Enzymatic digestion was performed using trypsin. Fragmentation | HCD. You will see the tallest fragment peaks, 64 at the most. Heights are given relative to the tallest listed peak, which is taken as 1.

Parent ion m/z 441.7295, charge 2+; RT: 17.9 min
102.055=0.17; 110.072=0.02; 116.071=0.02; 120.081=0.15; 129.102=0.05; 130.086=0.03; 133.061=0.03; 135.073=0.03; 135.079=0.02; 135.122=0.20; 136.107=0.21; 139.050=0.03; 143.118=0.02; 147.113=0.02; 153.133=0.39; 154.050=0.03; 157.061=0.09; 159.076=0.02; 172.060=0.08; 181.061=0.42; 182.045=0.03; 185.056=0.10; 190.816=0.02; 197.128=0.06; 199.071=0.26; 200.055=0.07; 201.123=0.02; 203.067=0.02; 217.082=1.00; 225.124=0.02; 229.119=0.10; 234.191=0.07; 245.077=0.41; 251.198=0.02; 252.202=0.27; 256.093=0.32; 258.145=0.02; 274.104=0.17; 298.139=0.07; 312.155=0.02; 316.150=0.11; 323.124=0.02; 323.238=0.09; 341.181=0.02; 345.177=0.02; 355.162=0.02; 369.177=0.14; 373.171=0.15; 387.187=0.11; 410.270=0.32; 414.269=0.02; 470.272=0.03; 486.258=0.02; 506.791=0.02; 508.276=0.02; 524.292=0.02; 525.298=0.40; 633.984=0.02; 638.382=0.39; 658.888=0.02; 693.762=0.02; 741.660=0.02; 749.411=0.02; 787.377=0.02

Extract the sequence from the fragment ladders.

Converting the precursor at m/z 441.7295 (2+) to neutral mass gives 881.444 Da.

y ions, from the C-terminus, starting at water plus a proton (19.018):
y1 153.133: +134.115 = K(+6.02)
y2 252.202: +99.069 = V
y3 323.238: +71.036 = A
y4 410.270: +87.032 = S
y5 525.298: +115.028 = D
y6 638.382: +113.084 = L/I
Step from the final y ion to the whole peptide (MH+): 244.07 = maybe D + E, or M(+15.99) + P; order not shown

Putting the steps together: (244.07 Da)LDSAVK[+6.0201]. This is not a full sequence. L = Leu or Ile.

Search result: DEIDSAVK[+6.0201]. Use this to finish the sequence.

The gap of 244.07 is DE, calculated 244.070.
Its calculated mass is 881.444 Da, and the precursor gives 881.444.

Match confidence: 0.99
Ions assigned: a2 217.082 | b2 245.077 | y5 525.298 | y1 153.133 | y6 638.382 | int(DSA-H2O) 256.093 | y4 410.270 | y2 252.202 | y1-NH3 136.107 | y1-H2O 135.122 | immonium E 102.055 | int(DSA) 274.104 | int(DSAV) 373.171 | int(IDSA) 387.187 | int(IDS) 316.150 | int(ID) 229.119 | int(DS-H2O) 185.056 | y3 323.238 | int(IDS-H2O) 298.139 | y2-H2O 234.191 | y4-NH3++ 197.128 | int(SAV) 258.145 | int(DS) 203.067 | int(SA) 159.076 | y7-H2O 749.411 | y5-NH3 508.276 | int(ID-CO) 201.123